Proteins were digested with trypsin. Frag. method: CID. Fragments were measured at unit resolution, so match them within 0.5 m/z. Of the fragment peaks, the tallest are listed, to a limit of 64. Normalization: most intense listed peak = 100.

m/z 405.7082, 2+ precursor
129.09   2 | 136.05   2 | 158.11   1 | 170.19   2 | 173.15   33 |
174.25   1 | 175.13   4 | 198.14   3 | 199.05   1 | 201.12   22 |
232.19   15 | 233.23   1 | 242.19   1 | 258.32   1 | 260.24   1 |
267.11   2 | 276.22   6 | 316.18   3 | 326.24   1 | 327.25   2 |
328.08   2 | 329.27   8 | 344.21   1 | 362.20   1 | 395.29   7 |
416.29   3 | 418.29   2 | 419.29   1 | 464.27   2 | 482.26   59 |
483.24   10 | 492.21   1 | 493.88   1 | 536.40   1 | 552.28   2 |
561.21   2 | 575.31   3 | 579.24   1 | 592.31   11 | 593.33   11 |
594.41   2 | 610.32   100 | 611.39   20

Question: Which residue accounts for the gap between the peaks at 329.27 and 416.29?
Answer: The separation is 87.02, consistent with serine (S) at residue mass 87.03.

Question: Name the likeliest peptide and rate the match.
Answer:
#1 SLQSYGR | 99%

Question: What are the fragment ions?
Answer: y1 175.13 | y2 232.19 | y3 395.29 | y4 482.26 | y5 610.32 | b2 201.12 | b3 329.27 | b4 416.29 | y5-H2O 592.31 | a2 173.15 | Imm-Y 136.05 | y4 iso1 483.24 | y5 iso1 611.39

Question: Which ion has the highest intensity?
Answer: Ion: y5. m/z: 610.32. Corresponds to the last 5 residues (QSYGR), charge 1+.

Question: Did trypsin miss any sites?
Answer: Zero missed sites.